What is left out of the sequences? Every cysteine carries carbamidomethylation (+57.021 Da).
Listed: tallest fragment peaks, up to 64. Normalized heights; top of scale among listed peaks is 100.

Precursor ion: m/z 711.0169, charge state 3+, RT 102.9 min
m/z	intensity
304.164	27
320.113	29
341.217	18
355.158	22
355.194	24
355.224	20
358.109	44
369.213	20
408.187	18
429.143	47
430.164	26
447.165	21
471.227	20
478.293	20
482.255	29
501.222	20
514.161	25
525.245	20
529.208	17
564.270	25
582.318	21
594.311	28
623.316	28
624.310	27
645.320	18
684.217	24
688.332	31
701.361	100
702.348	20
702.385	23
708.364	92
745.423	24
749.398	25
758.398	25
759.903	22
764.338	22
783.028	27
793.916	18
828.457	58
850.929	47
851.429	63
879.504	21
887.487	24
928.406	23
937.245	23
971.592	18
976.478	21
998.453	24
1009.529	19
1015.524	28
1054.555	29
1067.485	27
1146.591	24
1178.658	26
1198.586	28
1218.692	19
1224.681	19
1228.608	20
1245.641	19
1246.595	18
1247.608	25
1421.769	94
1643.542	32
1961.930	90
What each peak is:
- 701.36: y5
- 1015.52: y8 +EGK
- 623.32: y10++ +TE
- 708.36: y12++ +AV
- 850.93: y15++ +DAV
- 564.27: y9-NH3++
- 851.43: y15++ M+1
Candidate: GLEMDAVAVTEEGKPYFFK
Confidence in the match: highly likely
Other candidates: -
Modified residues: none | Matched intensity: 20% | Bonds covered: 5 of 18 | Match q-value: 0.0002 | Protein match: Hemopexin (hpxa, A0A673WES4) | Protein positions: 44-62 | Residues whose order the peaks leave open: G1-M4, D5-V7, A8-V9, T10-E11, E12-K14, P15-K19

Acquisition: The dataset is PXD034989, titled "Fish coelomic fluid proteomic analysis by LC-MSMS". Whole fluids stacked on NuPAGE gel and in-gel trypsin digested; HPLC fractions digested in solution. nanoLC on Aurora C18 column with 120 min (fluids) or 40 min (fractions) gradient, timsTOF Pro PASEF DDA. Protease for the digest: trypsin. Spectrometer: timsTOF Pro.